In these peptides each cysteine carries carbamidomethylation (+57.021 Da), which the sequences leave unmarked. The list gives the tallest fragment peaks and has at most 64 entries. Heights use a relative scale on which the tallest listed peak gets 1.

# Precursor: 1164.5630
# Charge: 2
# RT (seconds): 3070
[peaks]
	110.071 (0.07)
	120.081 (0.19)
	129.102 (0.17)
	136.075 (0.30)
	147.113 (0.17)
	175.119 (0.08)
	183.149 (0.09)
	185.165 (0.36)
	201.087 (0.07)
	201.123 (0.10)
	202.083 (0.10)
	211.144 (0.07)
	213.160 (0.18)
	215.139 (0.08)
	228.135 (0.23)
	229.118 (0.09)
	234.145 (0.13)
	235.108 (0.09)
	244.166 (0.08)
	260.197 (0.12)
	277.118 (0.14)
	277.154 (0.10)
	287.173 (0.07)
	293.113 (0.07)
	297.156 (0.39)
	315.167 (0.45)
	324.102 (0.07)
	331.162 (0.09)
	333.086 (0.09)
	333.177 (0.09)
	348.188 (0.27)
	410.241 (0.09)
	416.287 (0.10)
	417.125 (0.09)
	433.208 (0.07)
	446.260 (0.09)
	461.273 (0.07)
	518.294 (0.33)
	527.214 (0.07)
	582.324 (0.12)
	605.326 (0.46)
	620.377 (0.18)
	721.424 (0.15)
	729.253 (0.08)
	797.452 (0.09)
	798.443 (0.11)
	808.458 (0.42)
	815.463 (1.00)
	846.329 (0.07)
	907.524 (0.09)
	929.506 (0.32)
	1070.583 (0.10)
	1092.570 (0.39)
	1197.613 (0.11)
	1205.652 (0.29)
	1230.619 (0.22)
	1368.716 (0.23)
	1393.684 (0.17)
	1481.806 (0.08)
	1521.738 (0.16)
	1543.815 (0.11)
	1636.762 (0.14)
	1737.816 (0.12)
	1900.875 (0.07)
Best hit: INSLYTDGAYCYVSTGFGVLK (high) / INSLYTEGGYCYVSTGFGVLK (very low)
PTMs: only the fixed ones
Chemical formula: C106H158N24O33S
Calculated monoisotopic mass: 2327.1144 Da
Precursor mass error: -1.3 ppm
Backbone bonds with an ion: 16 of 20
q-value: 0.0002
Residues whose order the peaks leave open: I1-N2, G8-A9, G16-F17, G18-V19
Peak annotations, assuming the first: 120.081 (immonium F); 129.102 (y1-18); 136.075 (immonium Y); 147.113 (y1); 228.135 (b2); 260.197 (y2); 287.173 (a3); 297.156 (b3-18); 315.167 (b3); 410.241 (b4-18); 416.287 (y4); 620.377 (y6); 721.424 (y7); 808.458 (y8); 907.524 (y9); 1070.583 (y10); 1230.619 (y11); 1393.684 (y12); 1521.738 (y14); 1636.762 (y15); 1737.816 (y16); 1900.875 (y17)

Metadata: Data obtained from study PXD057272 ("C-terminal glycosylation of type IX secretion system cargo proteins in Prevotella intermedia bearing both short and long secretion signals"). The sample originates from Prevotella intermedia ATCC 25611 = DSM 20706. Experimental condition: strain: ATCC 25611; medium: brain-heart infusion and tryptic soy broth with hemin, vitamin K and cysteine; time: 24 h growth. Digestion protease: trypsin. Tandem mass spectra were obtained on Orbitrap Fusion Lumos.